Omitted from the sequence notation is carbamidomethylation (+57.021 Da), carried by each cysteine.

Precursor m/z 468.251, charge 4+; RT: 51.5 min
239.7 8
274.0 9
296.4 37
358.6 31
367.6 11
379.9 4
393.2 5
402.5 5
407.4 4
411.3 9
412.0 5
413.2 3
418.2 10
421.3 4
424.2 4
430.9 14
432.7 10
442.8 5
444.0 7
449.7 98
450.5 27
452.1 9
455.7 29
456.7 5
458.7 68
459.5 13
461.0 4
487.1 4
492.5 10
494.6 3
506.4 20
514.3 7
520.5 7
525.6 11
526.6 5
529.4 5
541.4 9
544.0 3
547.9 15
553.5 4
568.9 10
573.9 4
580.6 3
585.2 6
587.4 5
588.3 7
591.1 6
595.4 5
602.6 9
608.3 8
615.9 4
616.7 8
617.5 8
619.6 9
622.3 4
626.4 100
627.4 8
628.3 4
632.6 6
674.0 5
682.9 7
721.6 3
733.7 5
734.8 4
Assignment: VIHGVIN(deam)SFVHVEQYK (confidence 85%); or VIHGVINSFVHVEQ(deam)YK (confidence 10%)
Modifications: deamidation on N7 | Formula: C87H132N22O24 | Calculated mass: 1868.9785 Da | Matched intensity: 25% | Measured neutral mass: 1868.975 Da
Ions assigned for the first candidate: 407.4 is b4+, 411.3 is b8++, 418.2 is y10+++, 455.7 is y11+++, 506.4 is b5+, 525.6 is y8++ or b10-H2O++, 568.9 is y9++, 626.4 is y10++

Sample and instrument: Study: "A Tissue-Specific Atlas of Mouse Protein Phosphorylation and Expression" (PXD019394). The sample was taken from Mus musculus. Digestion protease: trypsin. Instrument and fragmentation method: LTQ Orbitrap, CID. Low-resolution MS/MS; allow 0.5 m/z on fragment masses.